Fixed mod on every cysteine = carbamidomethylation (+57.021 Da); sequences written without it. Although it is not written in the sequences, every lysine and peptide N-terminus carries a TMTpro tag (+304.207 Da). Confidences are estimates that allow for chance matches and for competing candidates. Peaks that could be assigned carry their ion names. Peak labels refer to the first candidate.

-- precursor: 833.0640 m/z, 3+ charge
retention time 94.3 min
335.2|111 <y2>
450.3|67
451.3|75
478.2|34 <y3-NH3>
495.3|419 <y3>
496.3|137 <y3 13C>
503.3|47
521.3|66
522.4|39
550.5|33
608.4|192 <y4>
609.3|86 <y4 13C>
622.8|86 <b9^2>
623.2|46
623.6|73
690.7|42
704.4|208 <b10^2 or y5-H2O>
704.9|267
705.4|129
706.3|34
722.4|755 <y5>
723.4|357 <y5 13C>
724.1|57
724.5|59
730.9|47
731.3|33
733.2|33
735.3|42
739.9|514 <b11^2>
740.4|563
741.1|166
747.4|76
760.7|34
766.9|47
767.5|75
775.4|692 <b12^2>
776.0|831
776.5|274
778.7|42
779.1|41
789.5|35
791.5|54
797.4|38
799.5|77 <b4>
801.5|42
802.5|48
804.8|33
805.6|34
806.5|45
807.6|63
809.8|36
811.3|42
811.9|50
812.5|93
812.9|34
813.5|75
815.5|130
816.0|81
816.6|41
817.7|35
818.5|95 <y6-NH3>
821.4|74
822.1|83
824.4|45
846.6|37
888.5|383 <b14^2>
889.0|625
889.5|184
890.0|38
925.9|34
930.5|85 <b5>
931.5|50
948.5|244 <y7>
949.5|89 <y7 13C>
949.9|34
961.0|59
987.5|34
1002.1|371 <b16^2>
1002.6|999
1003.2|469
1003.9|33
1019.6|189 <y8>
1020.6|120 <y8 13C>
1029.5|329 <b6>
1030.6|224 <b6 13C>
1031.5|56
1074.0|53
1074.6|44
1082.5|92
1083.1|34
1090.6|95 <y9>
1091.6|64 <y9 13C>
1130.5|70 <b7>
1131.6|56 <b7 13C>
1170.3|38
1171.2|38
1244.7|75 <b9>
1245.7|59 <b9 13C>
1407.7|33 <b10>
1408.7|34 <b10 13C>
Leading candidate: YESDMVTGGYAALINLCCR
Estimated confidence: high
Calculated monoisotopic mass: 2496.1772 Da
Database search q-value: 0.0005
Protein: Leucine-rich PPR motif-containing protein, mitochondrial (LRPPRC, P42704)
Protein positions: 705-723
Species: Homo sapiens
Neutral mass: 2496.170 Da

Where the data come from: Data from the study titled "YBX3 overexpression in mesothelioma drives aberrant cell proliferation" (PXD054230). The sample derives from Homo sapiens. Sample details: material: cultured cells; extract: OOPS interface (RNA-bound proteins); mixed conditions: mesothelioma patient-derived cell lines 7T, 8T, 13T and healthy primary control cells. Peptides were generated by digestion with trypsin. The measurements used Orbitrap Fusion Lumos as the mass spectrometer and CID for fragmentation. Expect fragment mass errors of up to 0.5 m/z.